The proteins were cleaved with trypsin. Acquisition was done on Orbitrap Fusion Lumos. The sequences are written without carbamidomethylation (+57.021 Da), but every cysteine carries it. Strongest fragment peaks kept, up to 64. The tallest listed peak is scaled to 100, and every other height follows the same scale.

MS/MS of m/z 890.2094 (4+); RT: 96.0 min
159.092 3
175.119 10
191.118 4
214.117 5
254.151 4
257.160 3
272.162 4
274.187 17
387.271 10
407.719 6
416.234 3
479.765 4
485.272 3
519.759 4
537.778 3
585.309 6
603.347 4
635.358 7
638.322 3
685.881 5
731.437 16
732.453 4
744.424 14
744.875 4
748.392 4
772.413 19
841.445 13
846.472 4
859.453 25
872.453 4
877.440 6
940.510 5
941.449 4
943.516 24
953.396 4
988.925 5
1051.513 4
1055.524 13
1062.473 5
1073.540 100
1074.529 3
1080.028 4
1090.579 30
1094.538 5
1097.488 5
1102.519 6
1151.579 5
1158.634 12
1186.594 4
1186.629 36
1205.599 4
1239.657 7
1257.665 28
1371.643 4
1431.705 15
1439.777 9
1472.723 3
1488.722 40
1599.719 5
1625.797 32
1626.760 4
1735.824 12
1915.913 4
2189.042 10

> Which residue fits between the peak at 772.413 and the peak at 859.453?
The two peaks differ by 87.040; this matches serine (S), residue mass 87.032.

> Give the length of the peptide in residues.
Length: 32 residues.

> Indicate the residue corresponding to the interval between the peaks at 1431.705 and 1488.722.
The gap is 57.017, which matches glycine (G), residue mass 57.021.

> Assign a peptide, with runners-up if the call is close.
1. GPLRPNHSVDLALSAIYQHGPEDFPDKTDVIR [0.98]

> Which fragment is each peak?
  175.119 y1
  254.151 int. ALS-H2O
  272.162 int. ALS
  387.271 y3
  479.765 b9²⁺
  485.272 y4-NH3
  585.309 b11-NH3²⁺
  603.347 y5
  635.358 b6
  685.881 b13²⁺
  731.437 y6
  744.424 a7
  744.875 y13²⁺
  772.413 b7
  841.445 b8-H2O
  846.472 y7
  859.453 b8
  872.453 b24³⁺
  877.440 y15²⁺
  940.510 b9-H2O
  943.516 y8
  1055.524 b10-H2O
  1073.540 b10
  1090.579 y9
  1094.538 y19²⁺
  1158.634 a11
  1186.594 y21²⁺
  1186.629 b11
  1205.599 y10
  1239.657 b12-H2O
  1257.665 b12
  1431.705 y12
  1439.777 b14-H2O
  1488.722 y13
  1625.797 y14
  1735.824 y15-H2O

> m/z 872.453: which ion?
The annotation at m/z 872.453 is b24³⁺, which stands for the first 24 residues (GPLRPNHSVDLALSAIYQHGPEDF), charge 3+.

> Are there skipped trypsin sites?
1 in total, after K27.